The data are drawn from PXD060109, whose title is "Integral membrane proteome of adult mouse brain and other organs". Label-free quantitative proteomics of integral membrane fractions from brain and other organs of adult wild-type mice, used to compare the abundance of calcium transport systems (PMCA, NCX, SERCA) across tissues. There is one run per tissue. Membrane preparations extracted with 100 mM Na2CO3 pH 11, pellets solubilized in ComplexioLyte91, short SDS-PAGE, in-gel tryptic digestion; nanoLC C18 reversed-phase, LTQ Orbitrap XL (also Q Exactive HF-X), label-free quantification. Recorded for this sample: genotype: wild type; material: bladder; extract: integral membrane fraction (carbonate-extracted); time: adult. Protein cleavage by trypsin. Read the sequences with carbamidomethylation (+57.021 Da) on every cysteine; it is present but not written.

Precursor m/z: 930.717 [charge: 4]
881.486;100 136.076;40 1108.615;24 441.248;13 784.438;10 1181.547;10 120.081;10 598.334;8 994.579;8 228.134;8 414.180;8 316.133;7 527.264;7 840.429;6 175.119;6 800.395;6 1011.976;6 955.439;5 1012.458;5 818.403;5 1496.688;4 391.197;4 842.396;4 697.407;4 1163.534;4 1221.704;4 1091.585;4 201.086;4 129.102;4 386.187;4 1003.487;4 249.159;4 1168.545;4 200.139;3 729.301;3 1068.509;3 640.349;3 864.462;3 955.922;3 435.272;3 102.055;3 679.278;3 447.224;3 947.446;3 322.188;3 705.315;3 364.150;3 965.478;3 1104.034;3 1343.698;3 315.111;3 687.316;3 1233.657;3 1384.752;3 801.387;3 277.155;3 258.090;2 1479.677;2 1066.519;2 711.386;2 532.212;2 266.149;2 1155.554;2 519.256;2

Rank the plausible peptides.
* ENKFDALFTDPAM[Oxidation]PCGVILAEYLNLPSVYLFR | 0.99

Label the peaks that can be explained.
175.119 (y1); 322.188 (y2); 435.272 (y3); 598.334 (y4); 697.407 (y5); 784.438 (y6); 881.486 (y7); 441.248 (y7(2+)); 994.579 (y8); 1108.615 (y9); 1221.704 (y10); 1384.752 (y11); 519.256 (b4); 705.315 (b6); 818.403 (b7); 965.478 (b8); 1066.519 (b9); 1181.547 (b10); 1496.688 (b13); 955.439 (b17(2+)); 1011.976 (b18(2+)); 1068.509 (b19(2+)); 1104.034 (b20(2+)); 1168.545 (b21(2+)); 864.462 (y7-NH3); 1091.585 (y9-NH3); 687.316 (b6-H2O); 800.395 (b7-H2O); 801.387 (b7-NH3); 1163.534 (b10-H2O); 102.055 (a1); 200.139 (LN-CO internal); 201.086 (AE internal); 228.134 (LN internal); 249.159 (YL-CO internal); 258.090 (PC internal); 277.155 (YL internal); 315.111 (PCG internal); 316.133 (PAM[Oxidation] internal); 364.150 (FTD internal); 391.197 (KFD internal); 414.180 (PCGV internal); 447.224 (FDAL internal); 527.264 (PCGVI internal); 640.349 (PCGVIL internal); 120.081 (immonium F); 136.076 (immonium Y)

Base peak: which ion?
The ion at m/z 881.486 is y7, corresponding to the last 7 residues (PSVYLFR), charge 1+.

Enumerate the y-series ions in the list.
y1, y2, y3, y4, y5, y6, y7, y8, y9, y10 and y11.

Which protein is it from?
UDP-glucuronosyltransferase 1A6 (Ugt1a6, Q64435), residues 141 to 172 (not unique: other genes encoding it, 2).

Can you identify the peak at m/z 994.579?
The ion y8 gives the peak at m/z 994.579; it corresponds to the last 8 residues (LPSVYLFR), charge 1+.